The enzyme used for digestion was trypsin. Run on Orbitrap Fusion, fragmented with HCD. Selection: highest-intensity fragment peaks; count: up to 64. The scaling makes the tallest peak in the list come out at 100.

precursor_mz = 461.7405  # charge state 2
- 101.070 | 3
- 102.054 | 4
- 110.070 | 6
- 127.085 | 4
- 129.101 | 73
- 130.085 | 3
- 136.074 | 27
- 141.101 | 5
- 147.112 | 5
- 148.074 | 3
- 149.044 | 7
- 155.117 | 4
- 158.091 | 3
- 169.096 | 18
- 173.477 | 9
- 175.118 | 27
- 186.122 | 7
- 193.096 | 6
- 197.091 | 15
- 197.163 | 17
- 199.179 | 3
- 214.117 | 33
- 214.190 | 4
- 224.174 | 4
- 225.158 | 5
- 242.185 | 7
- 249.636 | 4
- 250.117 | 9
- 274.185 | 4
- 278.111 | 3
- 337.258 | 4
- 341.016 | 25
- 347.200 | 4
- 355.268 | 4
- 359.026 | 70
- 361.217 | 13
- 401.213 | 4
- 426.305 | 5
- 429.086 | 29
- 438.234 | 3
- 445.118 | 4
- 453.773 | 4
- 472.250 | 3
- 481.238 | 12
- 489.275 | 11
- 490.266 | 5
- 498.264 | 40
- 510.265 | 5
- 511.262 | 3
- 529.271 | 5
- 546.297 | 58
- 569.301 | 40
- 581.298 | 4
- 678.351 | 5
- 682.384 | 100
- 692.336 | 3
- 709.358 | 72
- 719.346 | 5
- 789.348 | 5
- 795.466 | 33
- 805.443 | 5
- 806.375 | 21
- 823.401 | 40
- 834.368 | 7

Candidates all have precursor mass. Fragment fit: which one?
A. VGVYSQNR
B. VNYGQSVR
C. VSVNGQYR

Candidate B.

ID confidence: near certain
Fragment assignments:
175.118 → y1
274.185 → y2
361.217 → y3
489.275 → y4
546.297 → y5
709.358 → y6
823.401 → y7
214.117 → b2
158.091 → y1-NH3
472.250 → y4-NH3
529.271 → y5-NH3
692.336 → y6-NH3
806.375 → y7-NH3
197.091 → b2-NH3
186.122 → a2
101.070 → immonium Q
136.074 → immonium Y